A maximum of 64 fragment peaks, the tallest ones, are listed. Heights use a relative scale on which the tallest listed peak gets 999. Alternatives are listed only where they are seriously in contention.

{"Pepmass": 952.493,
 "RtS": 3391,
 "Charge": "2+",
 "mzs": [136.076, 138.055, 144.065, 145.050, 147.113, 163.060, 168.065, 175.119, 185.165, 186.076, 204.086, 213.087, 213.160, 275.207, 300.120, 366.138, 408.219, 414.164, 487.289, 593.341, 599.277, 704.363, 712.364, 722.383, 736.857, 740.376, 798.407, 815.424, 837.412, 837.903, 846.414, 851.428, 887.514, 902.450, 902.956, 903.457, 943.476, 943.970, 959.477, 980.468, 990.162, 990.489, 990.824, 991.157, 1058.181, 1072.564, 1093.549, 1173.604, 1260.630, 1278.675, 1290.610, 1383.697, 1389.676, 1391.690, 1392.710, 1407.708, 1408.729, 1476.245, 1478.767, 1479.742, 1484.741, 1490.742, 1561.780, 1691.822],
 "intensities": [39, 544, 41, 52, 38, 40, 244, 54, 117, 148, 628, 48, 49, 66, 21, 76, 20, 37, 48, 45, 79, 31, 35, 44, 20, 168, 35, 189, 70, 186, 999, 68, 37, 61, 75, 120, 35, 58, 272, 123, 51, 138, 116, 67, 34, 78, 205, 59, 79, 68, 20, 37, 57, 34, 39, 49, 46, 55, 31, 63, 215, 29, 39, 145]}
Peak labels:
175.119	y1
185.165	a2
213.160	b2
300.120	int. PDS
414.164	int. PDSN
593.341	y5
599.277	int. PDSNGK
722.383	y6
740.376	y13 2+
837.412	y15-H2O 2+
837.903	y15-NH3 2+
846.414	y15 2+
851.428	y7
902.956	y16 2+
903.457	y16 2+ 13C
943.970	precursor-NH3 2+
980.468	y8
1093.549	y9
1278.675	y11
1392.710	y12
1479.742	y13
1691.822	y15
Candidates: {"VLPDSNGKLEEEFTVAR": "99%"}
PTMs: none
Theoretical neutral mass: 1902.9687 Da
Bond coverage: 11 of 16
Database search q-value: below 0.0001

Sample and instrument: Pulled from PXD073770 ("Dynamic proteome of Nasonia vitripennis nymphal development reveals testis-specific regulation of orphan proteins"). Source organism: Nasonia vitripennis. The sample was digested using trypsin. Instrument of acquisition: Q Exactive HF.